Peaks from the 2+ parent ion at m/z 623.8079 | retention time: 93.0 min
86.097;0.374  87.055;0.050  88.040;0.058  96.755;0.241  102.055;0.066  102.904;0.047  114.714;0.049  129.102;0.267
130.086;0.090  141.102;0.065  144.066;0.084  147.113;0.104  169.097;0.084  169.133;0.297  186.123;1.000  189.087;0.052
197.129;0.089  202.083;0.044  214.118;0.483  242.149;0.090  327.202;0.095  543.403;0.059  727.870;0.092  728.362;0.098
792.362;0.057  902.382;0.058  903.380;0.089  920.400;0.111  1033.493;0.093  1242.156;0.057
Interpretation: NVIQQC[+57.0215]DELK (probable)
Elemental formula: C51H87N15O19S; Precursor error: -0.9 ppm; Matched intensity: 68%; Bonds covered: 4 of 9; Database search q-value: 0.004; Stretches of unproven order: N1-V2, Q5-L9
Marked peaks: 86.097 -> imm. L/I; 87.055 -> a1; 88.040 -> imm. D; 102.055 -> imm. E; 129.102 -> y1-H2O; 130.086 -> y1-NH3; 147.113 -> y1; 186.123 -> a2; 214.118 -> b2; 242.149 -> int(IQ); 327.202 -> b3; 792.362 -> y6; 903.380 -> y7-NH3; 920.400 -> y7; 1033.493 -> y8

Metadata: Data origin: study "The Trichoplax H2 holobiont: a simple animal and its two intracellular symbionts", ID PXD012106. The sample under study is from Trichoplax sp. H2. Protein digestion was performed with trypsin. Fragment spectra were generated by HCD and measured on Q Exactive.